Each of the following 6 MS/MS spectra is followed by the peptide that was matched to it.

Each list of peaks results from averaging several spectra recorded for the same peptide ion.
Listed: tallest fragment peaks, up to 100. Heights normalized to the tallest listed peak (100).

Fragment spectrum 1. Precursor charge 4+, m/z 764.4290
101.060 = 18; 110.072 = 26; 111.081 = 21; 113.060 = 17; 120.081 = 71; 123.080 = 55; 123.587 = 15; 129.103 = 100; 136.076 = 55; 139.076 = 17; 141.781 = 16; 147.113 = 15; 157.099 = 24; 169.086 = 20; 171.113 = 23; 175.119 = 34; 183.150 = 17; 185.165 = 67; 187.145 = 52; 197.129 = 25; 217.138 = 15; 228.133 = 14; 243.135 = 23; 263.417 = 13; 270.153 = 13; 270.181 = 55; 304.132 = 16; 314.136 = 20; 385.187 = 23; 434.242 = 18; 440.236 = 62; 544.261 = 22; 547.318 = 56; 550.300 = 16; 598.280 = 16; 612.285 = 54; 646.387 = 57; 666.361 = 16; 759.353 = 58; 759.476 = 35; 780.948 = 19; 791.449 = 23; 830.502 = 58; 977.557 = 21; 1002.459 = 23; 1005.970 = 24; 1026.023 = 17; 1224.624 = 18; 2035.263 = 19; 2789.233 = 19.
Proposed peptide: KILLMHTPTVLTETVADTLM[Oxidation]ALVLSTAR
Estimated confidence: 85%
Labelled peaks:
imm(H)	110.072
y1	175.119
y4	434.242
y5	547.318
y6	646.387
y7	759.476
b14-H2O(2+)	780.948
y8	830.502
y9	977.557

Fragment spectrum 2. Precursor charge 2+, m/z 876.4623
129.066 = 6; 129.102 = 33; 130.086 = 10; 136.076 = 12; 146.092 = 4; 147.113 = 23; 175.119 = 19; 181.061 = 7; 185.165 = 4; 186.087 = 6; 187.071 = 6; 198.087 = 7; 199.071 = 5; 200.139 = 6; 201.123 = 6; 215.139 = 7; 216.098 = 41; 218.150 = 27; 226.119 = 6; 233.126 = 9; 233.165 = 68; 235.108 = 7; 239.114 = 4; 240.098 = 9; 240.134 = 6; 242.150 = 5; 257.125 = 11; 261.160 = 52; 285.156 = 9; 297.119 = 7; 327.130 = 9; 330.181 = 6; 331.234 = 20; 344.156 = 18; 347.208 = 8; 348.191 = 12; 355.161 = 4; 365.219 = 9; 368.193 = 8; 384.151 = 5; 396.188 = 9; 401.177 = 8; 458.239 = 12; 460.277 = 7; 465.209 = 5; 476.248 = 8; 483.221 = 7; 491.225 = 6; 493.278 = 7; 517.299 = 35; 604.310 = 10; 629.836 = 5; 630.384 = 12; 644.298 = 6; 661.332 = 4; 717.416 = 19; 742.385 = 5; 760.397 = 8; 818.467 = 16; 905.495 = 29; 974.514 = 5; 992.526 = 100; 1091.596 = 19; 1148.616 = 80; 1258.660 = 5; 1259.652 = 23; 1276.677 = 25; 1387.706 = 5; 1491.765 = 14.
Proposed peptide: LFSQQGVSSTSLGEIAK
Estimated confidence: 99%
Labelled peaks:
y1-H2O	129.102
y1-NH3	130.086
y1	147.113
QG internal	186.087
GE internal	187.071
SQ-H2O internal	198.087
y2-H2O	200.139
y2-NH3	201.123
SQ internal	216.098
y2	218.150
a2	233.165
FS internal	235.108
QQ internal	257.125
b2	261.160
QGV internal	285.156
b3-H2O	330.181
y3	331.234
SQQ internal	344.156
b3	348.191
SQQG internal	401.177
b4-H2O	458.239
y4	460.277
b4	476.248
FSQQ internal	491.225
y5	517.299
b5	604.310
y13-H2O(2+)	629.836
y6	630.384
b6-NH3	644.298
b6	661.332
y7	717.416
b7-H2O	742.385
b7	760.397
y8	818.467
y9	905.495
y10-H2O	974.514
y10	992.526
y11	1091.596
y12	1148.616
y13-H2O	1258.660
y13-NH3	1259.652
y13	1276.677
y14-NH3	1387.706
y15	1491.765

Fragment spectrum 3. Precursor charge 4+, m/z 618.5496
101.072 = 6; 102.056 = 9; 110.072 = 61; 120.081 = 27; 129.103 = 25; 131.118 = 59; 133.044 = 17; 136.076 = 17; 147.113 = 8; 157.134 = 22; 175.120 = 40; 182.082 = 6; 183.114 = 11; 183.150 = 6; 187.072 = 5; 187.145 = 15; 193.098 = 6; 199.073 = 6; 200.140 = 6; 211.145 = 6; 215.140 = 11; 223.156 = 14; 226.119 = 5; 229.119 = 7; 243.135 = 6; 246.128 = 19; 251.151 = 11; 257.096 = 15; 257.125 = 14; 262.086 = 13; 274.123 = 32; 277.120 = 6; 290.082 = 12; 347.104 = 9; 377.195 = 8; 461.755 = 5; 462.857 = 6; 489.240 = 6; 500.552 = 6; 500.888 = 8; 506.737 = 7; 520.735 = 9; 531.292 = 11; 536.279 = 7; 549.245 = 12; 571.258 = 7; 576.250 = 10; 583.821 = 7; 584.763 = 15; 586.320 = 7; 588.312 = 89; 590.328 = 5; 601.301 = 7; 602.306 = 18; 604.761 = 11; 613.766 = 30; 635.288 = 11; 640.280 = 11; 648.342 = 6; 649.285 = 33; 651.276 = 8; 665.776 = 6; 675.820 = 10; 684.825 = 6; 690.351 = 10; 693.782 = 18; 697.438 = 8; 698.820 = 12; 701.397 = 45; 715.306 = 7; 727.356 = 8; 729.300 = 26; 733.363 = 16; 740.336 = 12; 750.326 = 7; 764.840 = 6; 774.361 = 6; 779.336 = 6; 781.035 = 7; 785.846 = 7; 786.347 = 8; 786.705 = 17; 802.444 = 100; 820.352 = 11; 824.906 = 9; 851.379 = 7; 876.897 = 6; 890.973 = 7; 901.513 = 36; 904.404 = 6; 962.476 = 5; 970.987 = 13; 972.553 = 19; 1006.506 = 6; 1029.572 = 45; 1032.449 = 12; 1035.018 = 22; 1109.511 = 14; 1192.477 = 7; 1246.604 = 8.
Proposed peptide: LC[Carbamidomethyl]EGAC[Carbamidomethyl]TIRDEHGAVTIGNIER
Estimated confidence: 99%
Labelled peaks:
imm(E)	102.056
imm(H)	110.072
imm(C(cam))	133.044
y1	175.120
EG internal	187.072
TI-CO internal	187.145
TI internal	215.140
IE internal	243.135
a2	246.128
C[Carbamidomethyl]T internal	262.086
b2	274.123
C[Carbamidomethyl]E internal	290.082
C[Carbamidomethyl]EG internal	347.104
b13(3+)	500.552
b13(3+) M+1	500.888
y4	531.292
y11(2+)	583.821
y5	588.312
y12(2+)	648.342
y19(3+)	690.351
y6	701.397
y20(3+)	733.363
b13(2+)	750.326
b14(2+)	785.846
b14(2+) M+1	786.347
y21(3+)	786.705
y7	802.444
b16-H2O(2+)	876.897
y16(2+)	890.973
y8	901.513
y9	972.553
y18(2+)	1006.506
y10	1029.572
y19(2+)	1035.018

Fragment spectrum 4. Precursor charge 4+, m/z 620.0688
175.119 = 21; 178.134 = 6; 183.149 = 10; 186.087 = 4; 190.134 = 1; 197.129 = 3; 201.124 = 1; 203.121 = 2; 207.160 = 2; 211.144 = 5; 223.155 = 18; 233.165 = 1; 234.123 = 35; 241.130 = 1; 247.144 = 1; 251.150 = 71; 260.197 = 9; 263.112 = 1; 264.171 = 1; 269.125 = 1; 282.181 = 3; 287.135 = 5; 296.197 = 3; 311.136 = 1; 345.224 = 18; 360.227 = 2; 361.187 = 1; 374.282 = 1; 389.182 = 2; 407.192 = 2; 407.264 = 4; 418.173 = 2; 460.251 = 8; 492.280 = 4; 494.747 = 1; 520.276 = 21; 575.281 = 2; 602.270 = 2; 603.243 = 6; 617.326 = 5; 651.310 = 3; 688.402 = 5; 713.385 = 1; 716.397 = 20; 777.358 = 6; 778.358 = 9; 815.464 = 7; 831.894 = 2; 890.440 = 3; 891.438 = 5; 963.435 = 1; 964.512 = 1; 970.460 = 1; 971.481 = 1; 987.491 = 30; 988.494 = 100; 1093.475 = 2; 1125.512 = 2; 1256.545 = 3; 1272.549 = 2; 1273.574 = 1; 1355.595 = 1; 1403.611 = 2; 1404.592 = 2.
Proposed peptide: KYDIPVVMDSARFAENAYFIK
Estimated confidence: 90%
Labelled peaks:
y2	260.197
a2	264.171
b3-H2O	389.182
b3	407.192
y3	407.264
a4	492.280
b4	520.276
b5	617.326
a6	688.402
b6	716.397
b7	815.464
y14(2+)	831.894

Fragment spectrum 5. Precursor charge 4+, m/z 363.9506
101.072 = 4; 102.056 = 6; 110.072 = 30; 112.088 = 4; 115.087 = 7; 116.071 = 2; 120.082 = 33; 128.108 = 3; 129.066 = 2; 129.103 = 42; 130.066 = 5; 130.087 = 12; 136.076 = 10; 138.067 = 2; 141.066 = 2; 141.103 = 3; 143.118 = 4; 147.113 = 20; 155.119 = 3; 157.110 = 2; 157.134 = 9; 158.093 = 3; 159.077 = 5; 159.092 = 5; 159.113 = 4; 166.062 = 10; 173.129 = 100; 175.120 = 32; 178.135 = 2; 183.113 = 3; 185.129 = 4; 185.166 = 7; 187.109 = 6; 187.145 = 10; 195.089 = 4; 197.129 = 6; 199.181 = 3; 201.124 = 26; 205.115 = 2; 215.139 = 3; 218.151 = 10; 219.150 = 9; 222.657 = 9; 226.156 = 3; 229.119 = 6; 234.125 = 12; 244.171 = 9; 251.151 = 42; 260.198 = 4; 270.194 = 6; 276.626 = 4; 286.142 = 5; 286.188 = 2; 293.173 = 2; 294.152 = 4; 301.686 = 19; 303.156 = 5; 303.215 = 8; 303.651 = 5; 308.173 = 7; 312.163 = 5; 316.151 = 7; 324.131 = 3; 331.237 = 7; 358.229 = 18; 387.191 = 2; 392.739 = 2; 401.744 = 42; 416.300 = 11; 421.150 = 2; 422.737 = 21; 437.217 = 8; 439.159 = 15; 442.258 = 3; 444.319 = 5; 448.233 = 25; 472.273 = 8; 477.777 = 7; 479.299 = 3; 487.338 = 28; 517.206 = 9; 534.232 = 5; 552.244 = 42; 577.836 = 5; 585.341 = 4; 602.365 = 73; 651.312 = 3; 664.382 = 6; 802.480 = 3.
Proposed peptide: LHGEDVSLDALKR
Estimated confidence: 99%
Labelled peaks:
imm(E)	102.056
imm(H)	110.072
imm(R-NH3)	112.088
y1-H2O	157.110
AL-CO internal	157.134
y1-NH3	158.093
VS-CO internal	159.113
SL-CO internal	173.129
y1	175.120
SL-H2O internal	183.113
AL internal	185.129
VS internal	187.109
HG internal	195.089
SL internal	201.124
LD internal	229.119
y4(2+)	244.171
b2	251.151
b5(2+)	276.626
y2-NH3	286.188
y5-NH3(2+)	293.173
y5(2+)	301.686
y2	303.215
b3	308.173
SLD internal	316.151
HGE internal	324.131
y6(2+)	358.229
SLDA internal	387.191
y7-H2O(2+)	392.739
y7(2+)	401.744
y3	416.300
b4	437.217
HGED internal	439.159
y4	487.338
b5-H2O	534.232
b5	552.244
y5-NH3	585.341
y5	602.365
b6	651.312
y7	802.480

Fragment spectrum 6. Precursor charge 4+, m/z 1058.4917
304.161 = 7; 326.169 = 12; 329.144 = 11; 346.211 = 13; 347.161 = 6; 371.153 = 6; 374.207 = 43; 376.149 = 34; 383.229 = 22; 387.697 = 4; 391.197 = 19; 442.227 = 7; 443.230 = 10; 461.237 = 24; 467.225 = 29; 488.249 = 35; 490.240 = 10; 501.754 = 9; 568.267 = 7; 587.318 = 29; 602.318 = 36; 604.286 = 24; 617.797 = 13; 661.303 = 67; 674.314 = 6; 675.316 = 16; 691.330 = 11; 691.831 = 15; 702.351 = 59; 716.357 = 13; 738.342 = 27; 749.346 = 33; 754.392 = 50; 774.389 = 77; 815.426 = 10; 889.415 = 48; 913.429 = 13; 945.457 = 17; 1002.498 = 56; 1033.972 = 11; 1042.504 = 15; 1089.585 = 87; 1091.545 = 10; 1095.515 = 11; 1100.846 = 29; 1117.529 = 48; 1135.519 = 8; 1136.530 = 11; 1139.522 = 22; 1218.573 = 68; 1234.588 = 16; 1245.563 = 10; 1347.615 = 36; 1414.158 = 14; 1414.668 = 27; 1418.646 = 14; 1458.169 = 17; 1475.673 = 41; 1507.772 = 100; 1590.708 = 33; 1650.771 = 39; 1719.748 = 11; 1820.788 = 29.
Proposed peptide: LDPYIN[Deamidated]VDPGTMSPIQHGEVFVTEDGAETDLDLGHYER
Estimated confidence: 85%
Alternatives: LDPYINVDPGTMSPIQ[Deamidated]HGEVFVTEDGAETDLDLGHYER [10%]
The fragments leave the site open.
Labelled peaks (best match):
y2	304.161
b3	326.169
VFV internal	346.211
DPGT internal	371.153
PYI internal	374.207
DPY internal	376.149
y6(2+)	387.697
y3	467.225
y8(2+)	501.754
b5	602.318
y4	604.286
y5	661.303
y11(2+)	674.314
y13(2+)	738.342
y6	774.389
y7	889.415
b8-H2O	913.429
y8	1002.498
y18(2+)	1033.972
y30(3+)	1100.846
y9	1117.529
y20-NH3(2+)	1139.522
y10	1218.573
y11	1347.615
y25(2+)	1414.158
y25(2+) M+1	1414.668
y12	1418.646
y13	1475.673
y14	1590.708
y30(2+)	1650.771
y15	1719.748
y16	1820.788

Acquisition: Organism: Escherichia coli. The fragmentation method was HCD.